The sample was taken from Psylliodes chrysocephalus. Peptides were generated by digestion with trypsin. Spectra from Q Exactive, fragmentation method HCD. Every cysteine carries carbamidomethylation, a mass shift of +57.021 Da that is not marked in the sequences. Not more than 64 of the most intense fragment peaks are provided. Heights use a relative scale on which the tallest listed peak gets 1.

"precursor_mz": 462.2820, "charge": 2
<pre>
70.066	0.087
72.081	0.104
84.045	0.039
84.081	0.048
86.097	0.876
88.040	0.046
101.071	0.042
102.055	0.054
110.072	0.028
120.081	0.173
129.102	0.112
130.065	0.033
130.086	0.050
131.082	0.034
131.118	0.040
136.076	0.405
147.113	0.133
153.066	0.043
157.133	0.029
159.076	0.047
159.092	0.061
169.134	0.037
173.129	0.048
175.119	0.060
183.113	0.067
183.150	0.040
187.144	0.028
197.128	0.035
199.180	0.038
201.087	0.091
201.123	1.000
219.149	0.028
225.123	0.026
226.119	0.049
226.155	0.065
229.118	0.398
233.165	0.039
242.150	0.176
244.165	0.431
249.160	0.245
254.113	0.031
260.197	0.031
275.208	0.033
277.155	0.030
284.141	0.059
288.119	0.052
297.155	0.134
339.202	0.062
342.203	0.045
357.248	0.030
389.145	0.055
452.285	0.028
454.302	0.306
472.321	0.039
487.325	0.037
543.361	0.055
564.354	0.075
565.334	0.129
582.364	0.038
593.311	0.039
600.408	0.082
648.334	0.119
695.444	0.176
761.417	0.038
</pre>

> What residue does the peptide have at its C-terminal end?
The residue is lysine (K).

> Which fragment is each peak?
* 201.123 = a2
* 86.097 = immonium L/I
* 244.165 = y2
* 229.118 = b2
* 454.302 = y4
* 695.444 = y6
* 242.150 = int(LQ)
* 147.113 = y1
* 565.334 = y5-NH3
* 129.102 = y1-H2O
* 70.066 = immonium P
* 226.155 = y2-H2O
* 339.202 = int(LQP)
* 130.086 = y1-NH3
* 226.119 = int(QP)
* 84.081 = immonium K-NH3
* 88.040 = a1
* 342.203 = b3
* 101.071 = immonium Q
* 84.045 = immonium Q-NH3
* 582.364 = y5
* 357.248 = y3
* 452.285 = int(LLQP)

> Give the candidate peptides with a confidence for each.
DLLQPLPK - confident

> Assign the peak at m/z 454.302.
The peak at m/z 454.302 comes from y4, that is, the last 4 residues (PLPK), charge 1+.